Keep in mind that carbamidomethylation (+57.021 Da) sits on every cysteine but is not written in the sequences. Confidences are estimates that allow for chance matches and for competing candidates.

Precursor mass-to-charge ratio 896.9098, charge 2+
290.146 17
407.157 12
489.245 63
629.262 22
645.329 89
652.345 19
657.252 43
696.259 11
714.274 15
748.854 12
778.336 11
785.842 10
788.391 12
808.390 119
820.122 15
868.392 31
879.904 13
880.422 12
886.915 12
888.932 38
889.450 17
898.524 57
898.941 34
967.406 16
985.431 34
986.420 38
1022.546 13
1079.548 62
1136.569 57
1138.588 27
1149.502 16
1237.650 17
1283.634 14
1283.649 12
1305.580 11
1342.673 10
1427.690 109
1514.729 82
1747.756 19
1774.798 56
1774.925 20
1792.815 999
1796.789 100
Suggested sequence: DYSSGFGGK(hib)YGVQADR
Estimated confidence: fairly high
Chemical formula: C78H113N21O28 | Monoisotopic mass: 1791.8064 Da | Error: -0.7 ppm | Explained intensity: 73% | Backbone bonds with an ion: 10 of 15 | Protein: Src substrate cortactin (Cttn, Q60598) | Position in protein: 153-168 | Residues the ladder does not order: D1-Y2, S4-G5, G11-V12, Q13-A14, D15-R16
Peak identities: y2 = 290.15; y4 = 489.25; y6 = 645.33; b6 = 657.25; b7-H2O = 696.26; b7 = 714.27; y14-H2O(2+) = 748.85; y7 = 808.39; b9-H2O = 967.41; b9 = 985.43; y8 = 1022.55; y9 = 1079.55; y10 = 1136.57; y11 = 1283.63; y13 = 1427.69; y14 = 1514.73; p = 1792.82

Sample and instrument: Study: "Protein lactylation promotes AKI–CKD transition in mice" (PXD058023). The origin of the sample is Mus musculus. Experimental condition: material: kidney. Enzymatic digestion was performed using trypsin. Instrument: timsTOF Pro. Note that fragments of known charge are reported as if singly charged.